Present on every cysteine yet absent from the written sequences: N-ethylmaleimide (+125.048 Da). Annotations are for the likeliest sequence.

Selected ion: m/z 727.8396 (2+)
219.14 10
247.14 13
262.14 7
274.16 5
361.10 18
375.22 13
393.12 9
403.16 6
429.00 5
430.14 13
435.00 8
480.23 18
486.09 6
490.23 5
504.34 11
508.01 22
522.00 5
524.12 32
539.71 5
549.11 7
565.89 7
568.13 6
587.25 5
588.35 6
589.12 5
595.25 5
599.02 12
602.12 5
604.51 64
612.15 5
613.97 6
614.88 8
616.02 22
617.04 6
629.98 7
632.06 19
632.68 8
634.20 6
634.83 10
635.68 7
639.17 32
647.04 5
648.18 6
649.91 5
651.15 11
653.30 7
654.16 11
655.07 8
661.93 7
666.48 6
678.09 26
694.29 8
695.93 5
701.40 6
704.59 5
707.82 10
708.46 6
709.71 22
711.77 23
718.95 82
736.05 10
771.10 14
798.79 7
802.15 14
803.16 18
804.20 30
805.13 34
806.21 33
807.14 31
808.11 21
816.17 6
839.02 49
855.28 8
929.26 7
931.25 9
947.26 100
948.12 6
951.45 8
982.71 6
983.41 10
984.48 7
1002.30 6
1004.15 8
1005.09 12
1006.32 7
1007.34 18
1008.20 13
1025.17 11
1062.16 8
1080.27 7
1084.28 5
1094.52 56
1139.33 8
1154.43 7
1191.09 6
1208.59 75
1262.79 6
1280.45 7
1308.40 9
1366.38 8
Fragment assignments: 274.16 is y2 +VR | 375.22 is y3 +T | 504.34 is y4 +E | 632.06 is y5 +Q | 947.26 is y7 +CS | 1094.52 is y8 +F | 1208.59 is y9 +N | 604.51 is y9^2 | 678.09 is y10^2 +F | 247.14 is b2 +VF | 361.10 is b3 +N | 508.01 is b4 +F | 736.05 is b5 +C | 951.45 is b7 +SQ | 1080.27 is b8 +E | 1280.45 is b10 +TV | 486.09 is y4-H2O | 929.26 is y7-H2O | 490.23 is b4-H2O | 805.13 is b6-H2O | 1062.16 is b8-H2O | 219.14 is a2 | 480.23 is a4 | 718.95 is precursor-H2O^2 | 948.12 is y7 isotope
Leading candidate: VFNFCSQETVR
Reliability: very high
PTMs: only the fixed ones; Calculated monoisotopic mass: 1453.6660 Da; Protein: Pancreatic triacylglycerol lipase (Pnlip, Q6P8U6); Protein positions: 445-455; Protein's organism: Mus musculus; Observed mass: 1453.665 Da; Stretches of unproven order: none

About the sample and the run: The peptides result from digestion with trypsin. Tandem mass spectra were obtained on Orbitrap Fusion Lumos by means of CID fragmentation. MS2 resolution: low (0.5 m/z tolerance).